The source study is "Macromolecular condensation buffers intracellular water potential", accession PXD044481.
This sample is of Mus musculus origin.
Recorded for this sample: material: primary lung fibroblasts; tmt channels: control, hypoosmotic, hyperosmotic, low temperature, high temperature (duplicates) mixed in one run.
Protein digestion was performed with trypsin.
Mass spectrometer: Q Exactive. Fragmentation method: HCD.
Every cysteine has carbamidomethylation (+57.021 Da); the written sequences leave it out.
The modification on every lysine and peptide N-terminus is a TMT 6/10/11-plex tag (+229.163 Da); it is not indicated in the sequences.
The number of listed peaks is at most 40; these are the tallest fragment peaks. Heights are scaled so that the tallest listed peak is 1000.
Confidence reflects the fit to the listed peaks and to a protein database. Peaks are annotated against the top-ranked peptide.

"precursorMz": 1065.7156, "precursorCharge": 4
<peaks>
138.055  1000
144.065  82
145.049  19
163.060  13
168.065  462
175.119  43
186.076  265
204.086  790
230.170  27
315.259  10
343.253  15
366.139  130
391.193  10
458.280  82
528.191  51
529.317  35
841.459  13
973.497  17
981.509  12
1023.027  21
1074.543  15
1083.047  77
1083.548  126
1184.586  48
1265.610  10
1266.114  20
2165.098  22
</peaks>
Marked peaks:
175.119: y1 +R
391.193: y3 +TD
343.253: b1 +L
458.280: b2 +D
529.317: b3 +A
841.459: b6 +PTN
315.259: a1
138.055: HexNAc fragment
144.065: HexNAc fragment
168.065: HexNAc-2H2O
186.076: HexNAc-H2O
204.086: HexNAc
366.139: HexHexNAc
528.191: Hex2HexNAc
981.509: Y0^2
1083.047: Y1^2
1184.586: Y2^2
1265.610: Y3^2
2165.098: Y1
230.170: tag ion
1083.548: Y1^2+i
1266.114: Y3^2+i
Candidates:
* LDAPTNLQFVNETDR with an N-glycan of about 2296 Da, composition not settled, taking the precursor as the M+2 isotope peak | 90%
Observed mass: 4258.833 Da